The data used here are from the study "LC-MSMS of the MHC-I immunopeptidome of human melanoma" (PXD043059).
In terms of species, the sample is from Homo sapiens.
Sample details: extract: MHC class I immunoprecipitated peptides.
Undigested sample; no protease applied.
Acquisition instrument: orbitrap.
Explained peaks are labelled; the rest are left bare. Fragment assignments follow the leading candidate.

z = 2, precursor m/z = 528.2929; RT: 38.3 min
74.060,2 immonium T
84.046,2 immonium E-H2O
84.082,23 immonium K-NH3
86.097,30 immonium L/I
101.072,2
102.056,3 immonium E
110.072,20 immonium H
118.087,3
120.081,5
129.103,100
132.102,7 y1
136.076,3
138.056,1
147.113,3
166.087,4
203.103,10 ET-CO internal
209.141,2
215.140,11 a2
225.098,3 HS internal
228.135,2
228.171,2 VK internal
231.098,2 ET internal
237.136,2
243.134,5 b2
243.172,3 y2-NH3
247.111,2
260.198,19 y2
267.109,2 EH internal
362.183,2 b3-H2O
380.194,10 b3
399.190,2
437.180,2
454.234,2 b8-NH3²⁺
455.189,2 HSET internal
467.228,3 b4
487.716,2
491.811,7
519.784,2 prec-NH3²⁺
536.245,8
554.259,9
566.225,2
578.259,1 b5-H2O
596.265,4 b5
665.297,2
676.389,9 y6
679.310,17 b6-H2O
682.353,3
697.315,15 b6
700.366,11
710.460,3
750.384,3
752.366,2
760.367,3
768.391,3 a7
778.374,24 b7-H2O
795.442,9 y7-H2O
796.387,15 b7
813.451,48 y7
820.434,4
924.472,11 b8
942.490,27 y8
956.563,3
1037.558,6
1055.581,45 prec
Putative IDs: {"LEHSETVKI": "99%"}
PTMs: none
Chemical formula: C46H78N12O16
Calculated monoisotopic mass: 1054.5659 Da
Precursor mass error: +5.1 ppm
Explained intensity: 66%
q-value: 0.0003
Observed mass: 1054.571 Da
Stretches of unproven order: none